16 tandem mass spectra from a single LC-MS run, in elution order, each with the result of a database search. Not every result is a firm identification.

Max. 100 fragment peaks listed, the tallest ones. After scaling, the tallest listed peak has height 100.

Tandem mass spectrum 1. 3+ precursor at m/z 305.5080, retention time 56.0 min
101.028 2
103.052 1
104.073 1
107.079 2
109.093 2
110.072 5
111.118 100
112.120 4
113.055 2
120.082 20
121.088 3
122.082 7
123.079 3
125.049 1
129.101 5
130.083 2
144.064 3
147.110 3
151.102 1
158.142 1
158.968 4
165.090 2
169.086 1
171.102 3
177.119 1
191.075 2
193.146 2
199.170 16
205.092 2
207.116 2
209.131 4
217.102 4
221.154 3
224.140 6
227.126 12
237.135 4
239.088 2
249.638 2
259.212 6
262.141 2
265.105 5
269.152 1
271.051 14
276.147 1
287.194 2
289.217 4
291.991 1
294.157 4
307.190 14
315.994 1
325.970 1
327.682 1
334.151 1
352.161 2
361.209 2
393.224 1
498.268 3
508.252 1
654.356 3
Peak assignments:
mz,ion
262.141,y2
361.209,y3
498.268,y4
249.638,y4 2+
654.356,y6
327.682,y6 2+
110.072,imm(H)
120.082,imm(F)
Peptide: IFGVHVDK
Match confidence: very likely
Close rivals: nothing close
Elemental formula: C43H67N11O11 | Precursor mass error: +0.0 ppm | Stretches of unproven order: I1-F2, G3-V4, D7-K8

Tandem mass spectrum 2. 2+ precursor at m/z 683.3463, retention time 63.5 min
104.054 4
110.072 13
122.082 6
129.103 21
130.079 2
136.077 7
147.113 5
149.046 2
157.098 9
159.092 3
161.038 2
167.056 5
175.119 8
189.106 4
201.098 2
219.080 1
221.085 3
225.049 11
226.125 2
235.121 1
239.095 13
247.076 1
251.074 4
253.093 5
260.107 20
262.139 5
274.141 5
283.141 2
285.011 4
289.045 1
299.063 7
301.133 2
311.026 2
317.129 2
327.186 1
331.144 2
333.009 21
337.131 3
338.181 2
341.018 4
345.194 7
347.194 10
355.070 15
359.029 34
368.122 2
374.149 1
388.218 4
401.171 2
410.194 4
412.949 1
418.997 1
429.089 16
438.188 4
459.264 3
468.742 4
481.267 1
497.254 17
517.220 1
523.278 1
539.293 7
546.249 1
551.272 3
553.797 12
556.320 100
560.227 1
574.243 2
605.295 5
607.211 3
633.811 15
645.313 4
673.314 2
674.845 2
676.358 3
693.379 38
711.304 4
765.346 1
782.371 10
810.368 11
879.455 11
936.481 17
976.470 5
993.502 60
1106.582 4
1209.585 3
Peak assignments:
mz,ion
175.119,y1
459.264,y4
556.320,y5
693.379,y6
347.194,y6 2+
879.455,y7
936.481,y8
468.742,y8 2+
993.502,y9
497.254,y9 2+
1106.582,y10
553.797,y10 2+
1209.585,y11
605.295,y11 2+
633.811,y12 2+
157.098,b2
260.107,b3
673.314,b7
810.368,b8
539.293,y5-NH3
676.358,y6-NH3
976.470,y9-NH3
129.103,a2
645.313,a7
782.371,a8
674.845,p-NH3 2+
161.038,GC internal
235.121,HP internal
283.141,PAN internal
331.144,GCIG internal
438.188,GGWH internal
110.072,imm(H)
159.092,imm(W)
Peptide: VGCIGGWHPANVR
Match confidence: near certain
Close rivals: nothing close
Elemental formula: C60H92N20O15S | Precursor mass error: +0.6 ppm | Stretches of unproven order: A10-V12

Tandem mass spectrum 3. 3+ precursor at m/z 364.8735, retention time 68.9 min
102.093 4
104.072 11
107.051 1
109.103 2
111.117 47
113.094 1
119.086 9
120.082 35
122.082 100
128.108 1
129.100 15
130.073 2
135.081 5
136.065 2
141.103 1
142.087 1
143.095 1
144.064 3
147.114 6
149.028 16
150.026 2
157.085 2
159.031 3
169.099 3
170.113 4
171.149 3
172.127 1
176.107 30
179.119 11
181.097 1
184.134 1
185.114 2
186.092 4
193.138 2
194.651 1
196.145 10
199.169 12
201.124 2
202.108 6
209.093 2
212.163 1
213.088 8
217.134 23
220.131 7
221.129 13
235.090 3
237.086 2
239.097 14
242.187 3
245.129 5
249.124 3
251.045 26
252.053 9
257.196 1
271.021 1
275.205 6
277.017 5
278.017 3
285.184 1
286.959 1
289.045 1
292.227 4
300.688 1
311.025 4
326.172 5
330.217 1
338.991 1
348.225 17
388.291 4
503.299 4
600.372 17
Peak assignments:
mz,ion
147.114,y1
275.205,y2
388.291,y3
194.651,y3 2+
600.372,y5
300.688,y5 2+
249.124,b2
257.196,y2-H2O
221.129,a2
120.082,imm(F)
Peptide: FTPFPDIKK
Match confidence: toss-up
Close rivals: nothing close

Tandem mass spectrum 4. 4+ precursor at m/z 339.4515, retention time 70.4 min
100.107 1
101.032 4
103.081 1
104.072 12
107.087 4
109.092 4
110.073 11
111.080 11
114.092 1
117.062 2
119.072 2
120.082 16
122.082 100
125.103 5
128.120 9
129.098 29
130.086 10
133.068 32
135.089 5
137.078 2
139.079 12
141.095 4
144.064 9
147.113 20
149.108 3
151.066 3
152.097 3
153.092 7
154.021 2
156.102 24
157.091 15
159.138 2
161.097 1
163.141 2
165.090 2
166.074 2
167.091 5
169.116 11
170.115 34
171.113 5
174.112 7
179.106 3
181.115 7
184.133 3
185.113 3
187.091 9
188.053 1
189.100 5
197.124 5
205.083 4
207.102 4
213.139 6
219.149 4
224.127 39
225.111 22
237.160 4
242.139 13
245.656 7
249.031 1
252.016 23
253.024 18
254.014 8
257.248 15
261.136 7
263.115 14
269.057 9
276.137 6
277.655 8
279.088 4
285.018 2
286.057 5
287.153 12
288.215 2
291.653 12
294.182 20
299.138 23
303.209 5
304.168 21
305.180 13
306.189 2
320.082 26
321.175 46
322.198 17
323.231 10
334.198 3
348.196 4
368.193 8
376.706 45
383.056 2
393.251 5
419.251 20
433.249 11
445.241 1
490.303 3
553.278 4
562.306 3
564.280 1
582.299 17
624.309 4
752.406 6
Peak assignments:
mz,ion
147.113,y1
294.182,y2
393.251,y3
490.303,y4
245.656,y4 2+
445.241,b5
582.299,b6
291.653,b6 2+
348.196,b7 2+
752.406,b8
376.706,b8 2+
433.249,b9 2+
130.086,y1-NH3
139.079,y2-NH3 2+
322.198,y6-NH3 2+
368.193,b8-NH3 2+
110.073,imm(H)
120.082,imm(F)
Peptide: KAGSTHLGLPVFK
Match confidence: near certain
Close rivals: nothing close
Elemental formula: C63H103N17O16 | Precursor mass error: +0.0 ppm | Stretches of unproven order: K1-T5

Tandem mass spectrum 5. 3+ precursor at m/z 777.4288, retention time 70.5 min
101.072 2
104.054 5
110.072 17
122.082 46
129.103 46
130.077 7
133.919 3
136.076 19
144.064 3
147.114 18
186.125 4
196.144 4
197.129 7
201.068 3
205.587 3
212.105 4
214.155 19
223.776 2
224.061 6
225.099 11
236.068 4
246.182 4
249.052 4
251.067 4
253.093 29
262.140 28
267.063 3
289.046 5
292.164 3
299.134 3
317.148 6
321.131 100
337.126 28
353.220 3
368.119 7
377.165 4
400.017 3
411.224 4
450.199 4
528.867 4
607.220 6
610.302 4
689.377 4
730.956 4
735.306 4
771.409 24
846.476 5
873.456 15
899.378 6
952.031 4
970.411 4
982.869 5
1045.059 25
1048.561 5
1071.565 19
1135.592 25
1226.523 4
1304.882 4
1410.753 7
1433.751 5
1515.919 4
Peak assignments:
mz,ion
147.114,y1
246.182,y2
689.377,y6
873.456,y8
1071.565,y10
1410.753,y13
952.031,y17 2+
1045.059,y19 2+
129.103,y1-H2O
411.224,b4-NH3
101.072,a1
214.155,a2
110.072,imm(H)
Peptide: QLSVELLHPNKPTPSQESVVK
Match confidence: very likely
Close rivals: nothing close
Elemental formula: C103H172N28O33 | Precursor mass error: +0.2 ppm | Stretches of unproven order: Q1-L2, S3-V4, E5-H8, P9-K11, P12-T13, P14-S15, Q16-V19

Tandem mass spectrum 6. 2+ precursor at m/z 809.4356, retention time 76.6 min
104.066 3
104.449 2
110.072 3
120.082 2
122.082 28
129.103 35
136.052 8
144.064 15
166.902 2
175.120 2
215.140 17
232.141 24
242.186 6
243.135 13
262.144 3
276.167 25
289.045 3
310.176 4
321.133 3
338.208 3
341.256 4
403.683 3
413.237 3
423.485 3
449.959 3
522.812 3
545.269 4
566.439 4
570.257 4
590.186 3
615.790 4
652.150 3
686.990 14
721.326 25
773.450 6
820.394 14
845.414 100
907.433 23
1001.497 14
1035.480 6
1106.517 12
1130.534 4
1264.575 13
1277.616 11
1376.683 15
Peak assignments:
mz,ion
175.120,y1
276.167,y2
845.414,y7
1001.497,y9
1130.534,y10
1277.616,y11
1376.683,y12
242.186,b2
341.256,b3
773.450,b7
570.257,PPPYD internal
120.082,imm(F)
Peptide: LKVFEGVPPPYDTR
Match confidence: near certain
Close rivals: nothing close
Elemental formula: C76H116N18O21 | Precursor mass error: +0.2 ppm | Stretches of unproven order: L1-K2, G6-V7, P8-D12

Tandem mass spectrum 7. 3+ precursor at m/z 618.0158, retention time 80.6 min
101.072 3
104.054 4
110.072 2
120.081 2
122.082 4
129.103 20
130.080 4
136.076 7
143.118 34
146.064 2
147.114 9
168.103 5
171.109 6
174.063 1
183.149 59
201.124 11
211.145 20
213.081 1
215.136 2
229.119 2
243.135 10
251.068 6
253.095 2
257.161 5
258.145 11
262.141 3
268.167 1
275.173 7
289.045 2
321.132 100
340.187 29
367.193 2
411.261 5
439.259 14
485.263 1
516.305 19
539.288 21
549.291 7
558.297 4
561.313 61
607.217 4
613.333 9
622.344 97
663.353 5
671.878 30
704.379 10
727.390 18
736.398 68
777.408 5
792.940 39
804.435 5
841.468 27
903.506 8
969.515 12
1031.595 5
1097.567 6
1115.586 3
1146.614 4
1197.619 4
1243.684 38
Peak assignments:
mz,ion
147.114,y1
275.173,y2
804.435,y6
903.506,y7
1031.595,y8
516.305,y8 2+
1146.614,y9
1243.684,y10
622.344,y10 2+
671.878,y11 2+
736.398,y12 2+
792.940,y13 2+
841.468,y14 2+
561.313,y14 3+
268.167,b3
129.103,y1-H2O
257.161,y2-H2O
258.145,y2-NH3
613.333,y10-H2O 2+
727.390,y12-H2O 2+
143.118,a2
183.149,IP-CO internal
201.124,EV-CO internal
211.145,IP internal
229.119,EV internal
243.135,IE internal
340.187,PIE internal
101.072,imm(Q)
120.081,imm(F)
Peptide: GIPIEVPDKVRFPEQK
Match confidence: near certain
Close rivals: nothing close
Elemental formula: C85H138N22O24 | Precursor mass error: +0.1 ppm | Stretches of unproven order: G1-I2, R11-E14

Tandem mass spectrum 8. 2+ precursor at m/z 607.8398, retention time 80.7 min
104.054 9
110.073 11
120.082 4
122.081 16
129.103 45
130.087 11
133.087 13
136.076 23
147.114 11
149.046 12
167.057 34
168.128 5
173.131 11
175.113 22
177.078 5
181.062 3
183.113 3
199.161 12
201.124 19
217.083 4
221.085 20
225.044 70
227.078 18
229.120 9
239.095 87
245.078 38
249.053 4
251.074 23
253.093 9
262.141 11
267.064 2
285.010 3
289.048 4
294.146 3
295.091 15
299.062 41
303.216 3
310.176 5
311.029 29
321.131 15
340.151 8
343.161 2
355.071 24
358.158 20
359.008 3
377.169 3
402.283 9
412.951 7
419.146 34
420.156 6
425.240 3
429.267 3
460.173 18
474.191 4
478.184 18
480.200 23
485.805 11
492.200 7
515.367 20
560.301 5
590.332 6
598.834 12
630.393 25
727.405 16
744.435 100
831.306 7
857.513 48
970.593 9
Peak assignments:
mz,ion
303.216,y2
402.283,y3
515.367,y4
630.393,y5
744.435,y6
857.513,y7
429.267,y7 2+
970.593,y8
485.805,y8 2+
245.078,b2
358.158,b3
727.405,y6-NH3
340.151,b3-H2O
217.083,a2
598.834,p-H2O 2+
343.161,IND internal
Peptide: EDLINDLVKR
Match confidence: near certain
Close rivals: nothing close
Elemental formula: C52H91N15O18 | Precursor mass error: -1.3 ppm | Stretches of unproven order: E1-D2, K9-R10

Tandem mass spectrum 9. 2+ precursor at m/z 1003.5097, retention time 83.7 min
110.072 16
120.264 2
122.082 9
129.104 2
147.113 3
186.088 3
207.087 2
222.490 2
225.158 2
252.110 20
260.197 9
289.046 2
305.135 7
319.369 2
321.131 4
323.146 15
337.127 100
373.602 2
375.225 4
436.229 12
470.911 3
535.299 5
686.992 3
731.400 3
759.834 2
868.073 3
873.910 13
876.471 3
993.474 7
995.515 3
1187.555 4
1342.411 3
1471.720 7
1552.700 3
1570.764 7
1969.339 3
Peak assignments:
mz,ion
147.113,y1
260.197,y2
375.225,y3
731.400,y6
993.474,y8
1187.555,y10
1471.720,y13
1570.764,y14
252.110,b2
323.146,b3
436.229,b4
535.299,b5
876.471,b9
873.910,b16 2+
129.104,y1-H2O
305.135,b3-H2O
995.515,b10-H2O
186.088,NA internal
110.072,imm(H)
Peptide: HNAIVGNIGHFDNEIDIK
Match confidence: near certain
Close rivals: nothing close
Elemental formula: C88H136N26O28 | Precursor mass error: +1.5 ppm | Stretches of unproven order: H1-N2, G6-I8, F11-D12, N13-I15

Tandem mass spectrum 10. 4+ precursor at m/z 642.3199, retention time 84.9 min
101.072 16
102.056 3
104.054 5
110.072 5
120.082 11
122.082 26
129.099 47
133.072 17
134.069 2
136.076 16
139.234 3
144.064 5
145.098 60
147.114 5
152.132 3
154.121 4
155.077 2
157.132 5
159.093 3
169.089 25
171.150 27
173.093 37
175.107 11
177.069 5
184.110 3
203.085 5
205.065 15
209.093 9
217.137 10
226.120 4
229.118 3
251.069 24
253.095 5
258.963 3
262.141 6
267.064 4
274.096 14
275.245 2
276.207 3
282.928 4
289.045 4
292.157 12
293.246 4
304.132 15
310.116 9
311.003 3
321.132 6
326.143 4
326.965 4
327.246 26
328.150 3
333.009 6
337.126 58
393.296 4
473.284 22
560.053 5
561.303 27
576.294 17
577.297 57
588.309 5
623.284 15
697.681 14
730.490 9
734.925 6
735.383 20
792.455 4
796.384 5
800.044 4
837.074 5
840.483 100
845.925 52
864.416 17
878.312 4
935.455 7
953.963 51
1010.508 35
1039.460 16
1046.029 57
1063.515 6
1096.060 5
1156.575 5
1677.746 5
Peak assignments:
mz,ion
473.284,y4
588.309,y5
735.383,y6
864.416,y7
935.455,y8
1063.515,y9
796.384,y13 2+
845.925,y14 2+
953.963,y16 2+
1010.508,y17 2+
1046.029,y18 2+
697.681,y18 3+
173.093,b2
145.098,a2
304.132,TCV internal
101.072,imm(Q)
102.056,imm(E)
120.082,imm(F)
Peptide: TATCVALTDVRKEDQAEFDNLAR
Match confidence: near certain
Close rivals: nothing close
Elemental formula: C107H176N32O39S | Precursor mass error: +0.5 ppm | Stretches of unproven order: T1-A2, T3-V5, T8-D9, R11-D14, N20-R23

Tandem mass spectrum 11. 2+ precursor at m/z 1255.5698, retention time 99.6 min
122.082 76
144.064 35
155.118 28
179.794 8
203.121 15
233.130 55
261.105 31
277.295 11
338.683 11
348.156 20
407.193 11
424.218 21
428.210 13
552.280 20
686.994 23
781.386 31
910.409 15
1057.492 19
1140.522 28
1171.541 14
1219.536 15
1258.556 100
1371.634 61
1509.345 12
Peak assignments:
mz,ion
424.218,y3
552.280,y4
781.386,y6
910.409,y7
1057.492,y8
1171.541,y9
1258.556,y10
1371.634,y11
1140.522,y20 2+
407.193,y3-NH3
203.121,a2
348.156,PYS internal
Peptide: VMPYSNGCSTVLSNFETQQNYK
Match confidence: very likely
Close rivals: nothing close
Elemental formula: C108H164N28O37S2 | Precursor mass error: -0.1 ppm | Stretches of unproven order: V1-M2, P3-V11, T17-Q18, N20-K22

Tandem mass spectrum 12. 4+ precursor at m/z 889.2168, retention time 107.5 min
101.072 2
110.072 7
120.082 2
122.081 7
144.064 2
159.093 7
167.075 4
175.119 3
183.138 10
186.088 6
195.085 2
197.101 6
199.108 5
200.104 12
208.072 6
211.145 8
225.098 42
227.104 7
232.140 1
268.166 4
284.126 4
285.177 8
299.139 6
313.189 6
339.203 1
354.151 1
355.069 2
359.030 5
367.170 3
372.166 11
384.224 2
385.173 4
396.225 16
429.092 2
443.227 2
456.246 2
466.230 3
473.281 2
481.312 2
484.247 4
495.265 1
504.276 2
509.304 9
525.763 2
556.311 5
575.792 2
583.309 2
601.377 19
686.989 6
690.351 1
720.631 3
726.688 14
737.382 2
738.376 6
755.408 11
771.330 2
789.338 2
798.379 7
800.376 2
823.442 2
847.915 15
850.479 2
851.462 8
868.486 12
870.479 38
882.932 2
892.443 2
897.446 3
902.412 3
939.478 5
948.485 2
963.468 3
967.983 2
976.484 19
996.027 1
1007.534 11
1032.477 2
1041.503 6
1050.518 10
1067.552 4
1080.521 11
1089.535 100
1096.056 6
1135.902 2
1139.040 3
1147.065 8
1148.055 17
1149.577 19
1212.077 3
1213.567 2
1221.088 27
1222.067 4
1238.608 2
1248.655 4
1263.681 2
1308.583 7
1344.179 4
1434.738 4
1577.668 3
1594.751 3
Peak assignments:
mz,ion
175.119,y1
232.140,y2
473.281,y5
601.377,y6
870.479,y9
1007.534,y10
504.276,y10 2+
798.379,y15 2+
847.915,y16 2+
897.446,y17 2+
976.484,y19 2+
1089.535,y21 2+
726.688,y21 3+
1238.608,y24 2+
200.104,b2
313.189,b3
384.224,b4
755.408,b8
868.486,b9
1263.681,b13
495.265,y10-H2O 2+
967.983,y19-NH3 2+
1032.477,y20-NH3 2+
1080.521,y21-H2O 2+
737.382,b8-H2O
738.376,b8-NH3
850.479,b9-H2O
851.462,b9-NH3
186.088,GQ internal
199.108,PE-CO internal
211.145,LP internal
227.104,PE internal
268.166,PIG internal
339.203,QIP internal
385.173,PEGT internal
396.225,PIGQ internal
509.304,PIGQI internal
583.309,PEGTVV internal
101.072,imm(Q)
110.072,imm(H)
Peptide: AQLATGNVLPIGQIPEGTVVCNLEEHPGDKGALGR
Match confidence: near certain
Close rivals: nothing close
Elemental formula: C153H253N45O50S | Precursor mass error: +0.6 ppm | Stretches of unproven order: A1-Q2, T5-V8, P10-I11, G12-Q13, P15-E16, G17-T18, C21-E25, P27-D29, G31-L33

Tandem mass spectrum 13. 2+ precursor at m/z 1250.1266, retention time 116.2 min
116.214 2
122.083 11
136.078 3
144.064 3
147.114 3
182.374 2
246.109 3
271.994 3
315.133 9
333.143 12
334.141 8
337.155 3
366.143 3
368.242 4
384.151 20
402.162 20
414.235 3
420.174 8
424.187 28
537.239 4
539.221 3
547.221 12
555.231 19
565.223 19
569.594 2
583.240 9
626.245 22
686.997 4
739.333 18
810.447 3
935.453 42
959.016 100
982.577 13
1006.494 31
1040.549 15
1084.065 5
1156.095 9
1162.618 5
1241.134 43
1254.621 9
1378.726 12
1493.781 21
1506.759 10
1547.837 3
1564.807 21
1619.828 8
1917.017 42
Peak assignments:
mz,ion
147.114,y1
337.155,y3
424.187,y4
539.221,y5
626.245,y6
739.333,y7
1917.017,y18
959.016,y18 2+
1040.549,y19 2+
1084.065,y20 2+
333.143,b4
420.174,b5
583.240,b6
315.133,b4-H2O
402.162,b5-H2O
565.223,b6-H2O
1241.134,p-H2O 2+
246.109,SGT internal
136.078,imm(Y)
Peptide: SSGTSYPDVLKCLKAPILSDSSCK
Match confidence: very likely
Close rivals: nothing close
Elemental formula: C107H179N27O37S2 | Precursor mass error: -0.4 ppm | Stretches of unproven order: S1-T4, P7-I17, S22-C23

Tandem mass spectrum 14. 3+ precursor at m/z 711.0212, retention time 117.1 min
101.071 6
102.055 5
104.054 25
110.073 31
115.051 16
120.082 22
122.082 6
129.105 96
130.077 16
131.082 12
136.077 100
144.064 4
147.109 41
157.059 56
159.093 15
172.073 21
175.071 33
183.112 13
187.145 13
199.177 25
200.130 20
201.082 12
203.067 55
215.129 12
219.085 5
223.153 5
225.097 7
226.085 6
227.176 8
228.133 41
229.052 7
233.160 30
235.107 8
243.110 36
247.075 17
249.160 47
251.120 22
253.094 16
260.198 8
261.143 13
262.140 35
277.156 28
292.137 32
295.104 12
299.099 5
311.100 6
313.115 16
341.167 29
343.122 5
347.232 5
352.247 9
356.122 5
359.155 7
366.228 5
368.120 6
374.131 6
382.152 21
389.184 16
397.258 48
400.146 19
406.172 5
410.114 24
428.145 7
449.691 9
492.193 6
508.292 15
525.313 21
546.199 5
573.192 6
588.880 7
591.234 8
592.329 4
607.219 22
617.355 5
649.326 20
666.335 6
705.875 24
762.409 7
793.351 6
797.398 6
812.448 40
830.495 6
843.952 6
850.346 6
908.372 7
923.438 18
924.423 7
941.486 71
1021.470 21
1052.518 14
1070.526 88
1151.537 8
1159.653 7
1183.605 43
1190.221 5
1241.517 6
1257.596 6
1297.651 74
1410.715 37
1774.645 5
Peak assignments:
mz,ion
260.198,y2
397.258,y3
525.313,y4
812.448,y6
941.486,y7
1070.526,y8
1183.605,y9
1297.651,y10
649.326,y10 2+
1410.715,y11
705.875,y11 2+
762.409,y12 2+
843.952,y13 2+
203.067,b2
374.131,b4
508.292,y4-NH3
1052.518,y8-H2O
299.099,b3-H2O
356.122,b4-H2O
428.145,b5-NH3
175.071,a2
243.110,NGA internal
406.172,NGAY internal
101.071,imm(Q)
102.055,imm(E)
110.073,imm(H)
136.077,imm(Y)
159.093,imm(W)
Peptide: SDNGAYILNLEETWQHIK
Match confidence: near certain
Close rivals: nothing close
Elemental formula: C95H143N25O31 | Precursor mass error: +1.7 ppm | Stretches of unproven order: S1-D2, N3-G4, T13-W14, I17-K18

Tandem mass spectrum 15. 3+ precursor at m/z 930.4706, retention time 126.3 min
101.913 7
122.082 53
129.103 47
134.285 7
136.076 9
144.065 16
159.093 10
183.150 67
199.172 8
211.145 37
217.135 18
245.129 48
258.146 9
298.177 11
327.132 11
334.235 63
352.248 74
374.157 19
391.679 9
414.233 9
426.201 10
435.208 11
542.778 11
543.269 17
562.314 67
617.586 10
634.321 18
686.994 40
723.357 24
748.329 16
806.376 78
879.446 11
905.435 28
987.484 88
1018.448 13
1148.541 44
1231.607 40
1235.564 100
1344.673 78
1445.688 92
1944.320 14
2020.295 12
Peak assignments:
mz,ion
634.321,y5
806.376,y7
905.435,y8
1148.541,y10
1235.564,y11
1445.688,y13
723.357,y13 2+
987.484,b9
542.778,b10 2+
1231.607,b11
1344.673,b12
129.103,y1-H2O
258.146,y2-H2O
211.145,b2-NH3
217.135,PF-CO internal
245.129,PF internal
298.177,PIS internal
327.132,NPD internal
426.201,PDNV internal
136.076,imm(Y)
159.093,imm(W)
Peptide: KVGYNPDNVPFIPISGWVGDNMLEK
Match confidence: very likely
Close rivals: nothing close
Elemental formula: C128H193N31O37S | Precursor mass error: +0.2 ppm | Stretches of unproven order: K1-V9, P13-I14, G16-W17, G19-D20, N21-K25

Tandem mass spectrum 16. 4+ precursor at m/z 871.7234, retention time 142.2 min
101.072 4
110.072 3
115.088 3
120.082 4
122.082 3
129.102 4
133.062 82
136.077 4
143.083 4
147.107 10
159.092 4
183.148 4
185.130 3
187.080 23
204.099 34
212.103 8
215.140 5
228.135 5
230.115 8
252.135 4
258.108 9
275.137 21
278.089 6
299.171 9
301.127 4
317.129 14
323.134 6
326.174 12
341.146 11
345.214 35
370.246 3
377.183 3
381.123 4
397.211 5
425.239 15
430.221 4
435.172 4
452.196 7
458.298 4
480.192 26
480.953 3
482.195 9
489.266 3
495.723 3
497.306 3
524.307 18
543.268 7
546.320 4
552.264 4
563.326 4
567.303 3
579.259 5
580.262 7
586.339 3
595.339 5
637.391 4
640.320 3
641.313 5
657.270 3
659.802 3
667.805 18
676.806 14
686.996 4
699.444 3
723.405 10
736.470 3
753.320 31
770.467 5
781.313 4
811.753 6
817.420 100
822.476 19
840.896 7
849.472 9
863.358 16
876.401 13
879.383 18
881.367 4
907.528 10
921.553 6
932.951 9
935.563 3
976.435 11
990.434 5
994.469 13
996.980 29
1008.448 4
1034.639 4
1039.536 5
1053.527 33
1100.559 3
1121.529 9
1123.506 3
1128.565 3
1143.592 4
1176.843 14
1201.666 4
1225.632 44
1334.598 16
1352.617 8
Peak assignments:
mz,ion
345.214,y3
458.298,y4
699.444,y6
770.467,y7
907.528,y8
1201.666,y10
849.472,y15 2+
1128.565,y21 2+
1225.632,y23 2+
817.420,y23 3+
228.135,b3
723.405,b8
822.476,b9
921.553,b10
1034.639,b11
129.102,a2
252.135,PPG internal
299.171,GAVA internal
326.174,PID internal
397.211,APID internal
425.239,PIDV internal
524.307,PIDVV internal
637.391,PIDVVI internal
101.072,imm(Q)
110.072,imm(H)
120.082,imm(F)
Peptide: VGAVAPIDVVIPPGPTGMDPASIQFFHALQIPTK
Match confidence: very likely
Close rivals: nothing close
Elemental formula: C162H255N39O44S | Precursor mass error: +0.3 ppm | Stretches of unproven order: V1-A3, V4-D8, G14-D19, P20-Q24, L29-Q30, P32-K34

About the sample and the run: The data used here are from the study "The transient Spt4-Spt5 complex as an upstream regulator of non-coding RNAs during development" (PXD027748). organism=Paramecium tetraurelia. The sample: material: whole-cell extract; time: beginning of sexual cycle (meiosis); medium: WGP medium, then starved; extract: anti-FLAG immunoprecipitate. The protease here was trypsin. Source instrument: Q Exactive.